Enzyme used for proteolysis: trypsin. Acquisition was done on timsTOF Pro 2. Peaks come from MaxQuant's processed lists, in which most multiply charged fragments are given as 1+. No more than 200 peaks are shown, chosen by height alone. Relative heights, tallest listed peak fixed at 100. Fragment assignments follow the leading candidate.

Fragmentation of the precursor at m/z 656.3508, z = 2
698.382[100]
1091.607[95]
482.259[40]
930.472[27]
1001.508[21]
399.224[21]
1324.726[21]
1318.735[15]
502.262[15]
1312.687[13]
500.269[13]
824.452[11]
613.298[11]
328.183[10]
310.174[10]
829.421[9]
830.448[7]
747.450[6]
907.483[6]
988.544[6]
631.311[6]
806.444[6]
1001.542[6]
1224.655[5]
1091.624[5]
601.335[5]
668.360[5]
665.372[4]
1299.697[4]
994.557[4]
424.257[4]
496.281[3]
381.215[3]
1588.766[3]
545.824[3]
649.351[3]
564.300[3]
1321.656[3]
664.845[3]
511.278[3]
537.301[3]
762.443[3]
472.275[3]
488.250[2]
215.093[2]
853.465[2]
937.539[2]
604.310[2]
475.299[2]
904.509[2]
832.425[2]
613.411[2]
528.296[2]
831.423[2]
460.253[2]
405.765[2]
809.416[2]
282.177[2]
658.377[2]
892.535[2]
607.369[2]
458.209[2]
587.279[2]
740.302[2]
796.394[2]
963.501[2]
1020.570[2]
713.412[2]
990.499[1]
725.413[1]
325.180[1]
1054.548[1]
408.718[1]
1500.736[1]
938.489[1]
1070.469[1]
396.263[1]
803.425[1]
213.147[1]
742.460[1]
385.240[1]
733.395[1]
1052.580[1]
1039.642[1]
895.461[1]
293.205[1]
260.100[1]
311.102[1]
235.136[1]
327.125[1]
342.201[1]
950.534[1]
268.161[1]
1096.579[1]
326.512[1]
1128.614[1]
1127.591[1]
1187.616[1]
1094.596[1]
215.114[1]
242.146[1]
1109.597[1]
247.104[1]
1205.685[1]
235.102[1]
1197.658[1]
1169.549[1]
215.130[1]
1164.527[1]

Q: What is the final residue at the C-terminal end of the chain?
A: Lysine (K)

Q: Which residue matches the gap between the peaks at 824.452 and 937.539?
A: Measured gap 113.087 versus residue mass 113.084: a match to leucine or isoleucine (L/I).

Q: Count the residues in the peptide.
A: Peptide length = 13 residues.

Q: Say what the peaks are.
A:
* 381.215 = y3 +SFK
* 668.360 = y6 +SSL
* 824.452 = y8 +GV
* 937.539 = y9 +L
* 994.557 = y10 +G
* 1091.607 = y11 +P
* 488.250 = b5
* 564.300 = y5-NH3
* 806.444 = y8-H2O
* 537.301 = y11-H2O++
* 460.253 = a5
* 424.257 = PGLGV internal

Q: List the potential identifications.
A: {"GYPGLGVSSLSFK": "confident"}

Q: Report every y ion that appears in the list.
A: y3, y6, y8, y9, y10 and y11.